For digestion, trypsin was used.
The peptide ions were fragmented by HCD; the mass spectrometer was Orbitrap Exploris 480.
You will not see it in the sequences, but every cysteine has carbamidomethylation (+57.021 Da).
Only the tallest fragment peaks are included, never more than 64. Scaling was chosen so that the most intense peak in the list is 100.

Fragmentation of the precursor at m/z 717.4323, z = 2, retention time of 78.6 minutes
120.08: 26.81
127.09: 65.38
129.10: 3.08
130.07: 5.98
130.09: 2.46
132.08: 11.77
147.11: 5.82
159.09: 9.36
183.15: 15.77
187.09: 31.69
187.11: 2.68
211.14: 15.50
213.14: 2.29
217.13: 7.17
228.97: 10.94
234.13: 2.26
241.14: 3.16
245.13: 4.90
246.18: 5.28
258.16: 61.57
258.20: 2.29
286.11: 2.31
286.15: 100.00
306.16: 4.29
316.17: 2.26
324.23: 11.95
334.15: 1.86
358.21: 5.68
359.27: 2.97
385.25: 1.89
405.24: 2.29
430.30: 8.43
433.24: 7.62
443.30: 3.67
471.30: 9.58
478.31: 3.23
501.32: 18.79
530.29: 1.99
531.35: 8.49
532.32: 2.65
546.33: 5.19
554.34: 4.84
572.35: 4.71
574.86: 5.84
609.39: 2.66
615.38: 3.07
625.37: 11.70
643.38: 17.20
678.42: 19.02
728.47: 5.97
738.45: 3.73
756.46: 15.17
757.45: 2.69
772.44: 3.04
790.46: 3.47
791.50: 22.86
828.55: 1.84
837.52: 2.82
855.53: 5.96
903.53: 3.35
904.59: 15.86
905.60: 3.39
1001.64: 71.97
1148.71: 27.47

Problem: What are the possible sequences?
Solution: VWFPLLFTALVK (high)

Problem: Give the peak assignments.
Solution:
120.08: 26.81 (immonium F)
127.09: 65.38 (none)
129.10: 3.08 (y1-H2O)
130.07: 5.98 (none)
130.09: 2.46 (y1-NH3)
132.08: 11.77 (none)
147.11: 5.82 (y1)
159.09: 9.36 (immonium W)
183.15: 15.77 (internal-PL-CO)
187.09: 31.69 (none)
187.11: 2.68 (none)
211.14: 15.50 (internal-PL)
213.14: 2.29 (none)
217.13: 7.17 (internal-FP-CO)
228.97: 10.94 (none)
234.13: 2.26 (none)
241.14: 3.16 (none)
245.13: 4.90 (internal-FP)
246.18: 5.28 (y2)
258.16: 61.57 (a2)
258.20: 2.29 (none)
286.11: 2.31 (none)
286.15: 100.00 (b2)
306.16: 4.29 (internal-WF-CO)
316.17: 2.26 (none)
324.23: 11.95 (internal-PLL)
334.15: 1.86 (internal-WF)
358.21: 5.68 (internal-FPL)
359.27: 2.97 (y3)
385.25: 1.89 (internal-TALV)
405.24: 2.29 (none)
430.30: 8.43 (y4)
433.24: 7.62 (none)
443.30: 3.67 (none)
471.30: 9.58 (internal-FPLL)
478.31: 3.23 (none)
501.32: 18.79 (y9 2+)
530.29: 1.99 (none)
531.35: 8.49 (y5)
532.32: 2.65 (none)
546.33: 5.19 (none)
554.34: 4.84 (none)
572.35: 4.71 (internal-PLLFT)
574.86: 5.84 (y10 2+)
609.39: 2.66 (none)
615.38: 3.07 (none)
625.37: 11.70 (none)
643.38: 17.20 (internal-PLLFTA)
678.42: 19.02 (y6)
728.47: 5.97 (none)
738.45: 3.73 (none)
756.46: 15.17 (none)
757.45: 2.69 (none)
772.44: 3.04 (none)
790.46: 3.47 (none)
791.50: 22.86 (y7)
828.55: 1.84 (none)
837.52: 2.82 (none)
855.53: 5.96 (none)
903.53: 3.35 (none)
904.59: 15.86 (y8)
905.60: 3.39 (none)
1001.64: 71.97 (y9)
1148.71: 27.47 (y10)

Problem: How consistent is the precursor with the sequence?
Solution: The mass error is +1.3 ppm, as the calculated m/z is 717.4314.

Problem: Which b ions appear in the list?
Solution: b2.